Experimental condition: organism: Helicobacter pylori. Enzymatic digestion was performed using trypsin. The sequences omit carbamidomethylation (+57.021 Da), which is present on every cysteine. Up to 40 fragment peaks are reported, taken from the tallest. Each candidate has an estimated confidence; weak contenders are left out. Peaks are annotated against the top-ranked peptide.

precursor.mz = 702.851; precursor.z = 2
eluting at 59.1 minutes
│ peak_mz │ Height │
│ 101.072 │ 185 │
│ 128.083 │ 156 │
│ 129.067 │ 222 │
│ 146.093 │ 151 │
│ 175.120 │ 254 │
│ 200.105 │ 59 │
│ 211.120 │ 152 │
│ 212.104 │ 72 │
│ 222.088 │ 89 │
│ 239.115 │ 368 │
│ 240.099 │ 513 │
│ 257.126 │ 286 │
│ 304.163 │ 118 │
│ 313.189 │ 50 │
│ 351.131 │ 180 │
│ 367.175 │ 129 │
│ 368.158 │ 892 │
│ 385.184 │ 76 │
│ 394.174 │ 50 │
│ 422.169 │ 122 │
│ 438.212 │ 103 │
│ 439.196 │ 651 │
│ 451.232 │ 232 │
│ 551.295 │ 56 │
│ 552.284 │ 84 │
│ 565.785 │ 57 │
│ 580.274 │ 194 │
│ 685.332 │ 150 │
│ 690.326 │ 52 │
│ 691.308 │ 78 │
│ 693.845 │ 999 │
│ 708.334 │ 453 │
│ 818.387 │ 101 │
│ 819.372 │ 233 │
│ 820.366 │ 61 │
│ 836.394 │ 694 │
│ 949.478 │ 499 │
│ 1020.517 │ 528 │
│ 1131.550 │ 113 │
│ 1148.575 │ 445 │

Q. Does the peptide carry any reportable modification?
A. No, none to report.

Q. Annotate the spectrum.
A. a1 (101.07) | y1 (175.12) | internal QA (200.11) | b2-H2O (239.12) | b2-NH3 (240.10) | b2 (257.13) | y2 (304.16) | internal QAL (313.19) | b3-H2O (367.18) | b3-NH3 (368.16) | b3 (385.18) | b4-H2O (438.21) | b4-NH3 (439.20) | y3 (451.23) | b5-H2O (551.30) | b5-NH3 (552.28) | y9-H2O(2+) (565.79) | y4 (580.27) | y5-H2O (690.33) | y5-NH3 (691.31) | precursor-H2O(2+) (693.85) | y5 (708.33) | y6-H2O (818.39) | y6-NH3 (819.37) | y6 (836.39) | y7 (949.48) | y8 (1020.52) | y9-NH3 (1131.55) | y9 (1148.58)

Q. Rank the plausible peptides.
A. QQQALQQEFER
Confidence: near certain, 99%
Close rivals: nothing close

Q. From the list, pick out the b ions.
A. b2 and b3.

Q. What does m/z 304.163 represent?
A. m/z 304.163 = y2; the last 2 residues (ER), charge 1+.